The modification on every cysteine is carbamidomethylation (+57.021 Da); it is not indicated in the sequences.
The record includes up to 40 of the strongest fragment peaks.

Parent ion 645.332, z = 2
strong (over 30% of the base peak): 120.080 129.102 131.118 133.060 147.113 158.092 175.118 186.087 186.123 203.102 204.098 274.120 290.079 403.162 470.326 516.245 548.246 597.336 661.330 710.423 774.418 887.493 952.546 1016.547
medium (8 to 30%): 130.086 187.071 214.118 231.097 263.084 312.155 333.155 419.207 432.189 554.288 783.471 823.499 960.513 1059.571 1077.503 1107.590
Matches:
#1 LCELLIEPM(ox)R	0.99
Modifications: oxidation on M9
Formula: C55H96N14O17S2
Bond coverage: 7 of 9
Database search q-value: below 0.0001
Organism: Caenorhabditis elegans
Observed mass: 1288.649 Da
Labelled peaks:
175.118: y1
419.207: y3
548.246: y4
661.330: y5
774.418: y6
887.493: y7
1016.547: y8
274.120: b2
403.162: b3
516.245: b4
158.092: y1-NH3
597.336: y5-CH4SO
823.499: y7-CH4SO
952.546: y8-CH4SO

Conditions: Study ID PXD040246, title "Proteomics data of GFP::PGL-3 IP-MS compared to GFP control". This sample is of Caenorhabditis elegans origin. Sample conditions: material: embryos; treatment: heat stress (26 °C); extract: GFP-Trap immunoprecipitation. The proteins underwent trypsin digestion. For these measurements the instrument was Orbitrap Exploris 480 and fragmentation was done by HCD.